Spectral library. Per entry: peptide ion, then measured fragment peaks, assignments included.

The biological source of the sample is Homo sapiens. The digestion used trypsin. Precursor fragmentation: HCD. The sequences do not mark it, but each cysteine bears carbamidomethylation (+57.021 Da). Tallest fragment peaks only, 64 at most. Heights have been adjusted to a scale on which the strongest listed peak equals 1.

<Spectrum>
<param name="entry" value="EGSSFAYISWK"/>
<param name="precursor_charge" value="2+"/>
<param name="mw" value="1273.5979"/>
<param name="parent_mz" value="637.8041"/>
<mass>120.0805 767.4071 696.3691 420.2223 129.1017 147.1121 136.0753 914.4789 533.3055 333.1892 325.1113 249.1212 215.1381 130.0856 307.1015 444.1857 102.0545 670.3904 173.1279 187.0705 472.1776 169.0600 243.1325 187.1426 235.1052 101.0706 343.1205 490.1923 815.4231 256.0911 177.1014 213.0856 561.2289 478.8618 201.1220 251.1007 186.0890 129.0653 185.1646 277.1172 217.0795 297.1183 147.0757 286.1409 1145.5417 799.4314 814.9257 237.1222 609.2994 734.3611 773.4626 1146.5182 462.1930 400.4140 141.1020 608.8041 448.1925 432.2392 260.1948 227.1018 157.1323 261.1553 1192.4515 226.1518</mass>
<abundance>1.00 0.65 0.49 0.43 0.39 0.34 0.33 0.30 0.27 0.26 0.24 0.23 0.22 0.20 0.19 0.19 0.19 0.17 0.17 0.15 0.13 0.09 0.09 0.09 0.08 0.08 0.08 0.08 0.08 0.08 0.07 0.07 0.07 0.07 0.07 0.07 0.07 0.07 0.07 0.06 0.06 0.06 0.06 0.06 0.06 0.06 0.06 0.05 0.05 0.05 0.05 0.05 0.05 0.05 0.05 0.05 0.04 0.04 0.04 0.04 0.04 0.04 0.04 0.04</abundance>
<label>"imm. F" "y6" "y5" "y3" "y1-H2O" "y1" "imm. Y" "y7" "y4" "y2" "" "" "" "y1-NH3" "" "" "a1" "" "internal IS-CO" "b2" "" "b2-H2O" "" "" "internal SF" "" "b4-H2O" "b5-H2O" "" "b3-H2O" "" "" "b6-H2O" "" "internal IS" "" "" "" "" "" "" "" "" "" "" "" "" "" "" "" "" "" "" "" "" "" "" "" "" "" "" "" "" ""</label>
</Spectrum>
ID confidence: near certain

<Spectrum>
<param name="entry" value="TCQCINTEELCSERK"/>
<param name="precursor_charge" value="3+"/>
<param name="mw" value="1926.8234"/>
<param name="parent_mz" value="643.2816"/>
<mass>136.0755 679.3173 137.1163 543.2817 921.4411 1119.5833 792.4005 262.0854 289.0961 519.2887 825.3693 1050.4861 181.0969 1265.5720 272.0700 527.2974 824.8697 246.1267 526.7972 1151.5314 133.0430 234.0904 248.1478 803.4124 227.0483 679.3889 769.8508 340.1993 145.0971 802.9095 624.7825 216.0978 181.1389 303.2130 560.2949 192.1016 1029.5046 792.4708 155.1268 633.7948 551.2233 628.3490 228.1340 932.4404 1248.5557 244.0747 324.1012 664.3036 761.3400 584.7819 689.8353 274.1219 185.1645 157.0969 146.0924 221.0919 1136.4436 588.9582 231.0975 1022.5118 834.3758 464.2211 185.0919 271.0851</mass>
<abundance>1.00 0.75 0.69 0.65 0.61 0.60 0.49 0.49 0.43 0.38 0.38 0.38 0.35 0.35 0.33 0.32 0.32 0.32 0.31 0.28 0.27 0.27 0.24 0.23 0.23 0.22 0.21 0.21 0.21 0.20 0.20 0.19 0.19 0.19 0.19 0.18 0.16 0.11 0.11 0.11 0.11 0.11 0.11 0.11 0.10 0.10 0.10 0.10 0.10 0.10 0.10 0.10 0.10 0.10 0.10 0.09 0.09 0.09 0.09 0.09 0.09 0.08 0.08 0.08</abundance>
<label>"" "y5" "" "" "y7" "" "y6" "b2" "" "y4" "y13-NH3^2+" "y8" "" "y10" "" "" "y13-H2O^2+" "" "" "y9" "imm. C(cam)" "a2" "" "" "" "" "y12^2+" "" "" "" "y10-NH3^2+" "" "" "y2" "" "" "" "" "" "" "" "" "" "" "y10-NH3" "b2-H2O" "" "" "y12-NH3^2+" "" "y11^2+" "" "" "" "" "" "b9" "" "" "" "" "" "" ""</label>
</Spectrum>
ID confidence: near certain

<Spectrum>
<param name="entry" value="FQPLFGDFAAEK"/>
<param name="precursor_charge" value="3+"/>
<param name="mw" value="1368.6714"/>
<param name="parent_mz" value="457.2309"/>
<mass>120.0806 276.1321 418.2278 347.1923 422.9511 565.2966 183.1484 147.1124 737.3399 211.1431 129.1017 486.2686 276.9990 530.2563 136.0750 165.1016 130.0855 404.9388 650.3281 173.1279 235.1070 325.2100 399.8628 503.2319 258.1439 219.1135 415.8970 680.3246 373.1868 985.3926 229.6399 259.1057 123.0801 274.1194 637.3618 304.9199 1375.8739 406.9180 1331.1567 143.0812 739.3509 203.0658 394.8448 276.1576 260.8841</mass>
<abundance>1.00 0.21 0.19 0.17 0.17 0.14 0.13 0.13 0.13 0.11 0.10 0.10 0.10 0.09 0.09 0.08 0.08 0.07 0.04 0.04 0.04 0.03 0.03 0.03 0.03 0.03 0.03 0.03 0.03 0.03 0.03 0.02 0.02 0.02 0.02 0.02 0.02 0.02 0.02 0.02 0.02 0.02 0.02 0.02 0.02</abundance>
<label>"imm. F" "b2" "y4" "y3" "" "y5" "internal PL-CO" "y1" "y7" "internal PL" "y1-H2O" "b4" "" "internal PLFGD" "" "" "y1-NH3" "" "" "" "" "" "" "" "y2-H2O" "internal FA" "" "y6" "b3" "" "" "b2-NH3" "" "" "" "" "" "" "" "internal AA" "" "" "" "y2" ""</label>
</Spectrum>
ID confidence: near certain